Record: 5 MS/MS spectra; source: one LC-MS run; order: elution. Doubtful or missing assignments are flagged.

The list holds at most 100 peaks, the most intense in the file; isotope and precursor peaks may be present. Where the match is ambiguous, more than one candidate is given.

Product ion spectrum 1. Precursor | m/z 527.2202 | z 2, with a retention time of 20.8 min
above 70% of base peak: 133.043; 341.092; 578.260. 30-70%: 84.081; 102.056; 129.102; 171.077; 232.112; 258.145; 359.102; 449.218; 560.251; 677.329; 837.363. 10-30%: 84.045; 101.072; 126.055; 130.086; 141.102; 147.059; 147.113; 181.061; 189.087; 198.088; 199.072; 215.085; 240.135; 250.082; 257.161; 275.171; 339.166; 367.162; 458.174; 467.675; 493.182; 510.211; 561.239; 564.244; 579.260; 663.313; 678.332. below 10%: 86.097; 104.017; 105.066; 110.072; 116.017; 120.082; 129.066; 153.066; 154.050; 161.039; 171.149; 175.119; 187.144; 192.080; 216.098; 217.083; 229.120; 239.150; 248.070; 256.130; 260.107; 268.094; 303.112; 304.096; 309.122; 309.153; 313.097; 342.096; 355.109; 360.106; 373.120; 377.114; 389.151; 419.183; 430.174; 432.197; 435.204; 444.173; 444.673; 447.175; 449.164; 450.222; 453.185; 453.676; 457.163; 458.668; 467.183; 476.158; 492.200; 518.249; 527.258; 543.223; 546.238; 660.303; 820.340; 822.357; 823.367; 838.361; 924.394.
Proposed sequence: ESC(+57.02)VEC(+71.04)QK
ID confidence: 90%
Taxon: Mus musculus | Residues the ladder does not order: none
Peaks accounted for: E-H2O immonium 84.045, K-NH3 immonium 84.081, Q immonium 101.072, a1 102.056, y1-H2O 129.102, y1-NH3 130.086, C(cam) immonium 133.043, y1 147.113, a2 189.087, b2-H2O 199.072, b2 217.083, int. VE 229.120, int. C(+57.02)V-CO 232.112, int. SC(+57.02) 248.070, y2-H2O 257.161, y2-NH3 258.145, int. C(+57.02)V 260.107, y2 275.171, int. C(+71.04)Q 303.112, int. EC(+71.04) 304.096, y5++ 339.166, b3-H2O 359.102, b3-H2O iso1 360.106, b3 377.114, int. C(+57.02)VE 389.151, y6++ 419.183, y3-NH3 432.197, y3 449.218, y3 iso1 450.222, b4-H2O 458.174, y4-H2O 560.251, y4-NH3 561.239, y4 578.260, y4 iso1 579.260, y5-NH3 660.303, y5 677.329, y5 iso1 678.332, y6-NH3 820.340, y6 837.363, y6 iso1 838.361, y7 924.394

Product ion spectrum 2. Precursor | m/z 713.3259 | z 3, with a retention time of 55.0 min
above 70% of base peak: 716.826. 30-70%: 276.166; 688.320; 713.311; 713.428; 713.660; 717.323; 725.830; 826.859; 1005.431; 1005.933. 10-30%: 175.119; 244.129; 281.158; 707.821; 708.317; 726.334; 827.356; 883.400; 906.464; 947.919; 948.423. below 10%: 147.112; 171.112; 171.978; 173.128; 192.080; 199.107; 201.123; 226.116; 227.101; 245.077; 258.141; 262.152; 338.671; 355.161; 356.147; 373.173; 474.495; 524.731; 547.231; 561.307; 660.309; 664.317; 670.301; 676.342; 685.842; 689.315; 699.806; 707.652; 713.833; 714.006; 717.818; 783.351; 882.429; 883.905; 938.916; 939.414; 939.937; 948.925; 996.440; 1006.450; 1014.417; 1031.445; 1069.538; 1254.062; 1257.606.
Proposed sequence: KDELSDW(+15.99)SLAGEDDRETR
ID confidence: 70%
Peaks accounted for: int. LS-CO 173.128, y1 175.119, int. LS 201.123, b2-H2O 226.116, b2-NH3 227.101, b2 244.129, int. DE 245.077, y2 276.166, y4++ 281.158, y5++ 338.671, b3-H2O 355.161, b3-NH3 356.147, b3 373.173, y9++ 524.731, y4 561.307, b6-H2O 670.301, y5 676.342, b6 688.320, p-NH3+++ 707.652, y12-H2O++ 716.826, y12-H2O++ iso1 717.323, y12++ 725.830, y12++ iso1 726.334, y13++ 783.351, y14++ 826.859, y14++ iso1 827.356, y15++ 883.400, y15++ iso1 883.905, y16-H2O++ 938.916, y16-H2O++ iso1 939.414, y16++ 947.919, y16++ iso1 948.423, y16++ iso2 948.925, y17-H2O++ 996.440, y17++ 1005.431, y17++ iso1 1005.933, y9-NH3 1031.445

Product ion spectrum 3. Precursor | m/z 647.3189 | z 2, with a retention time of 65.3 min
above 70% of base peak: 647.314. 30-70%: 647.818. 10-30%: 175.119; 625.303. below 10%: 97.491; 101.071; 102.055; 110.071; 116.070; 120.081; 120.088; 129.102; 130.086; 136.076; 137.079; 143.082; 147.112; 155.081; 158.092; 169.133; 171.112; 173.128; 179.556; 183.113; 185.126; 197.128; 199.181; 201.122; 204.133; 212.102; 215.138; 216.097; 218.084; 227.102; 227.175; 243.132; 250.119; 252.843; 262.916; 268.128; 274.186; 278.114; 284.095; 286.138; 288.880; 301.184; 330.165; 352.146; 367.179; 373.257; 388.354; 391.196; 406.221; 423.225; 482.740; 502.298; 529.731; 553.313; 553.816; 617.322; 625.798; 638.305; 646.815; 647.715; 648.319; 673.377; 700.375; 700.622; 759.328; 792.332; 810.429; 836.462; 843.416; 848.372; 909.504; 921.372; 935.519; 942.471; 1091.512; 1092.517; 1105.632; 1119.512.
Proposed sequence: TVEVPEDEVVR plus a sodium ion in place of a proton (+21.982 Da), site not determined
ID confidence: 90%
Taxon: Mus musculus
Peaks accounted for: E immonium 102.055, y1-NH3 158.092, a2 173.128, y1 175.119, b2-H2O 183.113, b2 201.122, y2 274.186, b3 352.146, y3 373.257, y4 502.298, y5 617.322, p-H2O++ 638.305, p++ 647.314, p++ iso1 647.818, p++ iso2 648.319, b7 792.332, y7 843.416, b8 921.372, y8 942.471, a10 1091.512, a10 iso1 1092.517, b10 1119.512

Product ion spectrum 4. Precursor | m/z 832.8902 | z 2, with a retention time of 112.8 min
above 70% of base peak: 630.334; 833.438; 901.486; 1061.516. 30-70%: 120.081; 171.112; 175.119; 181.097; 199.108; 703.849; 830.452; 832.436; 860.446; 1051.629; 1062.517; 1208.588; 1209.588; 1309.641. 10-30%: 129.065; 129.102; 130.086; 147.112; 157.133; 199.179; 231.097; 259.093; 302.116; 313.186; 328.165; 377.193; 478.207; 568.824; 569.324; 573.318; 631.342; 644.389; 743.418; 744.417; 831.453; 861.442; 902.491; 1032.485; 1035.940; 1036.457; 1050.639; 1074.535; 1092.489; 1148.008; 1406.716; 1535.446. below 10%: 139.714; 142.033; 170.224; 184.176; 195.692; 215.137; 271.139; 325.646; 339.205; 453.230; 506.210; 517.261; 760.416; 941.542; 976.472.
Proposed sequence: EEPTFC(+57.02)ASLGPVW(+15.99)R
ID confidence: 75%
Peaks accounted for: F immonium 120.081, int. LG 171.112, y1 175.119, int. PT-H2O 181.097, int. PT 199.108, a2 231.097, b2 259.093, y2 377.193, int. PTFC(+57.02) 506.210, y4 573.318, y5 630.334, y5 iso1 631.342, y12++ 703.849, y6 743.418, y6 iso1 744.417, y7 830.452, y7 iso1 831.453, y8 901.486, y8 iso1 902.491, y9 1061.516, y9 iso1 1062.517, y10 1208.588, y10 iso1 1209.588, y11 1309.641

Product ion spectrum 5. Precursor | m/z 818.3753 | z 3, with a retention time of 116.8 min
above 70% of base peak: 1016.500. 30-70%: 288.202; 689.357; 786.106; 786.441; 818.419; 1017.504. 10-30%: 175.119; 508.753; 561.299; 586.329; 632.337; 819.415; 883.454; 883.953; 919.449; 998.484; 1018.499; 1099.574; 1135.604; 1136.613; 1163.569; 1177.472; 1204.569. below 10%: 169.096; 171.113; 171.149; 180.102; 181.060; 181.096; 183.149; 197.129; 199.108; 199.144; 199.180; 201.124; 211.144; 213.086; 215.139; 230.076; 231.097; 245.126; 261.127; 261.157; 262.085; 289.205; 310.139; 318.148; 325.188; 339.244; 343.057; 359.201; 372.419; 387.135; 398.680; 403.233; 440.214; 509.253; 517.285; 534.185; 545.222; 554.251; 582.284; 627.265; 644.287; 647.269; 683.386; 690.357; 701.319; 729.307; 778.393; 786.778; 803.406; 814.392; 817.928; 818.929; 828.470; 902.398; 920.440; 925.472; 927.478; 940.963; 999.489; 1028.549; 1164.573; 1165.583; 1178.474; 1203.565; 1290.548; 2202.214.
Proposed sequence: unidentified

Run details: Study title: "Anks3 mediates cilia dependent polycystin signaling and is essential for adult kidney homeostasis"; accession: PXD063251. The sample is from Mus musculus. Conditions of this sample: strain: Pkd1 flox/flox; Pax8rtTA; TetOCre; material: primary kidney cell culture; extract: anti-Anks3 immunoprecipitate, 75 kDa gel band. Proteolysis was carried out with trypsin. Run on Q Exactive Plus.